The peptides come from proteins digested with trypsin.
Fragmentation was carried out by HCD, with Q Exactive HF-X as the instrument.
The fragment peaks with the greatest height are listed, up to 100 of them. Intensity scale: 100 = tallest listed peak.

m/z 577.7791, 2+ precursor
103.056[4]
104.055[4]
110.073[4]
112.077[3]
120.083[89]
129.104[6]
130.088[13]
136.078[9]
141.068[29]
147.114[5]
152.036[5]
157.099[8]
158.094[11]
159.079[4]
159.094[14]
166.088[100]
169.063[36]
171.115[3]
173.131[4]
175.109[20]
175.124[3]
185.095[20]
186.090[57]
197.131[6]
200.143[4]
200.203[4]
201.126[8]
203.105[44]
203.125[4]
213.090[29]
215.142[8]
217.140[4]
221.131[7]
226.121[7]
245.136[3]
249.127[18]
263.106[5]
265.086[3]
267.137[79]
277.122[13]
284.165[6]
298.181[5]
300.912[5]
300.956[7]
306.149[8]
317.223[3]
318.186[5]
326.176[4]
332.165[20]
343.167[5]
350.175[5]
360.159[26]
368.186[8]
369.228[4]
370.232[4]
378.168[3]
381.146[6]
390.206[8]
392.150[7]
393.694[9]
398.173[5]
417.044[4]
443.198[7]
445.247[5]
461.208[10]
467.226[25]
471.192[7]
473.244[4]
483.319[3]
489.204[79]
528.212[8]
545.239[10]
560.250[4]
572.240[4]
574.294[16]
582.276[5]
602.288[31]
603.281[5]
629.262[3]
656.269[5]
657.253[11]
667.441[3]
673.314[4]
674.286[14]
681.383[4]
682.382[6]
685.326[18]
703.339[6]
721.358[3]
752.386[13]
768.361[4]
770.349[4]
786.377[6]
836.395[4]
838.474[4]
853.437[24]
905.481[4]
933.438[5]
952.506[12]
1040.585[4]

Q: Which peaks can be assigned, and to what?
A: y1 166.088 | y2 267.137 | y3 368.186 | b2 186.090 | b4 398.173 | b5 545.239 | b6 674.286 | y2-H2O 249.127 | y3-H2O 350.175 | b2-NH3 169.063 | b4-NH3 381.146 | b5-NH3 528.212 | b6-H2O 656.269 | b6-NH3 657.253 | b7-NH3 770.349 | a2 158.094 | int PDF 360.159 | int FEI 390.206 | int DFE 392.150 | int PDFE 489.204 | int PDFEI 602.288 | int PDFEIT 703.339 | imm F 120.083

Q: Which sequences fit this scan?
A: ANPDFEITTF - secure

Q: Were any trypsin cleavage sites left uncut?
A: No missed sites.

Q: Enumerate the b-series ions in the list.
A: b2, b4, b5 and b6.

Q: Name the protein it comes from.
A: DNA-directed RNA polymerase subunit epsilon (rpoY, A0AB35G1S2, Leuconostoc gelidum), residues 61 to 70 (other genes whose proteins hold it: 1).

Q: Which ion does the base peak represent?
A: m/z 166.088 is y1: the last residue (F), charge 1+.